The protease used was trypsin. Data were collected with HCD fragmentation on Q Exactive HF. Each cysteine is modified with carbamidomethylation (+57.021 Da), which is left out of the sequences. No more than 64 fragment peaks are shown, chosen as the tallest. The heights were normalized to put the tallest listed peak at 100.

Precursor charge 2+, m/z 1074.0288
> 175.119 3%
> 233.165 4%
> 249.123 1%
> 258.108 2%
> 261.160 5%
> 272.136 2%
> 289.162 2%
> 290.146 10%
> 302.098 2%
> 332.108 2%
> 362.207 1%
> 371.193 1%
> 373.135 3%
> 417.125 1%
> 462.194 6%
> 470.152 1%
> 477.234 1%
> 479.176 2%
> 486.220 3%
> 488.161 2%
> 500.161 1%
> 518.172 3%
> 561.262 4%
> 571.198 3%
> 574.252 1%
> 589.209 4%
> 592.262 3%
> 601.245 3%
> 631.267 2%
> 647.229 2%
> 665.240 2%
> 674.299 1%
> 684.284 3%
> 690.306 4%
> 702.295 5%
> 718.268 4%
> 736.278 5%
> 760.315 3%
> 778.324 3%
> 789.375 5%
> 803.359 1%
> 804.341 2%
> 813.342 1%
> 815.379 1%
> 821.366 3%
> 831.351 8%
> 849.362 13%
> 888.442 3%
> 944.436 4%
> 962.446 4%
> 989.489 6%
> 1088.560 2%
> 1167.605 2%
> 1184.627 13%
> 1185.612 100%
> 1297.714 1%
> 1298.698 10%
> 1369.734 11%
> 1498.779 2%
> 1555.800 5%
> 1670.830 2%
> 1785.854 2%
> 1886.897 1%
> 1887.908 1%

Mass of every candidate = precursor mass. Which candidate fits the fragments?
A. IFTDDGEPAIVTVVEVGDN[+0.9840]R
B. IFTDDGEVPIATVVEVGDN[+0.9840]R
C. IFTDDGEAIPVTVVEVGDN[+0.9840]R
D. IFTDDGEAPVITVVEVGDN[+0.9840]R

C. Totals of matched b and y ions: 20 for A, 19 for B, 24 for C and 21 for D.

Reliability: highly likely
Fragment matches:
m/z 175.12: y1+
m/z 290.15: y2+
m/z 462.19: y4+
m/z 561.26: y5+
m/z 690.31: y6+
m/z 789.38: y7+
m/z 888.44: y8+
m/z 989.49: y9+
m/z 1088.56: y10+
m/z 1185.61: y11+
m/z 1298.70: y12+
m/z 1369.73: y13+
m/z 1498.78: y14+
m/z 1555.80: y15+
m/z 1670.83: y16+
m/z 1785.85: y17+
m/z 1886.90: y18+
m/z 261.16: b2+
m/z 362.21: b3+
m/z 477.23: b4+
m/z 592.26: b5+
m/z 778.32: b7+
m/z 849.36: b8+
m/z 962.45: b9+
m/z 272.14: y2-H2O+
m/z 1167.61: y11-H2O+
m/z 574.25: b5-H2O+
m/z 631.27: b6-H2O+
m/z 760.32: b7-H2O+
m/z 831.35: b8-H2O+
m/z 944.44: b9-H2O+
m/z 233.17: a2+
m/z 821.37: a8+
m/z 249.12: int(FT)
m/z 258.11: int(GEA)
m/z 302.10: int(DGE)
m/z 332.11: int(TDD)
m/z 371.19: int(GEAI)
m/z 373.14: int(DGEA)
m/z 417.13: int(DDGE)
m/z 479.18: int(FTDD)
m/z 1887.91: y18+ isotope